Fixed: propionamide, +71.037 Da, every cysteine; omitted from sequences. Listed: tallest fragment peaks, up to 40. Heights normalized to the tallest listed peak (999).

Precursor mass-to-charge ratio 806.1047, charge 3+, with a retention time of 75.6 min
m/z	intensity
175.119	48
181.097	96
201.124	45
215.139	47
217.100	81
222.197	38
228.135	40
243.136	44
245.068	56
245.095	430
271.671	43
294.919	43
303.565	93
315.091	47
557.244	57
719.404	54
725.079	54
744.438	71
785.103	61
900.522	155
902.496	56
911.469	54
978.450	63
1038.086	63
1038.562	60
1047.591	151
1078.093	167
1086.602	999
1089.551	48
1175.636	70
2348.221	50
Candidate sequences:
* PM(ox)PPRPPLPNQQFGVSLQQLR [85%]
* something unlisted [15%]
Modified residues: oxidation on M2
Elemental formula: C108H174N32O29S
Mass error: +3.2 ppm
Protein match: Rho GTPase activating protein 1 (ARHGAP1, A0AAA9SMB1)
Position in protein: 240-260
Organism: Bos taurus
Precursor neutral mass: 2415.292 Da
Order not fixed by the main ion series: P1-M2, P4-L8, P9-Q11, G14-V15, S16-L20
Peak assignments:
ion	m/z
y1	175.12
b2-CH4SO	181.10
internal SL	201.12
a2	217.10
b2	245.10
y6	744.44
y8	900.52
b8	902.50
y18++	1038.09
y9	1047.59
y19-NH3++	1078.09
y19++	1086.60
y10	1175.64

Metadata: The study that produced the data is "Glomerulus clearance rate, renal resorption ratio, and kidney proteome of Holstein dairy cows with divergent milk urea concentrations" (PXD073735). The sample derives from Bos taurus. Sample details: strain: German Holstein; material: kidney cortex and medulla; medium: total mixed ration, 15% crude protein. The peptides result from digestion with trypsin. Which instrument? Q Exactive HF.